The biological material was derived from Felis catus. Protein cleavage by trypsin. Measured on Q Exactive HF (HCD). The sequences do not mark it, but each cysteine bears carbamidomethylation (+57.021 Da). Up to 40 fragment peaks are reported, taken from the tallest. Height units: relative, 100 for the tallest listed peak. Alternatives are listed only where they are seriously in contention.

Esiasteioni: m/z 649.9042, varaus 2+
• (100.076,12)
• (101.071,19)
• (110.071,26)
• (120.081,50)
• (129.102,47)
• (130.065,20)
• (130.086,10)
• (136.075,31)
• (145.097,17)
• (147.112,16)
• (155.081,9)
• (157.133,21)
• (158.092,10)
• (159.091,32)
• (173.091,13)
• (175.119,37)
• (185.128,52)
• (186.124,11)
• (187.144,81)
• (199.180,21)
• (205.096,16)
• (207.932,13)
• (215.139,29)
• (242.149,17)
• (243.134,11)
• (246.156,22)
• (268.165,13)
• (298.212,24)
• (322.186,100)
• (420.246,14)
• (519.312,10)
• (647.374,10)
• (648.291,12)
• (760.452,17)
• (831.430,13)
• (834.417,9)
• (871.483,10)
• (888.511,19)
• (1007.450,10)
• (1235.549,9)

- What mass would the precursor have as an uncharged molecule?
  (m/z − 1.00728) × 2 = 1297.794 Da.

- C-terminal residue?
  The residue is lysine (K).

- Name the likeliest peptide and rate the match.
  LALIQLQVSSVK - 99%

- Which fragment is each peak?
  Imm-Q	101.071
y1-H2O+	129.102
y1-NH3+	130.086
y1+	147.112
a2+	157.133
b2+	185.128
b3+	298.212
y4+	420.246
y5+	519.312
y6+	647.374
y7+	760.452
y8-NH3+	871.483
y8+	888.511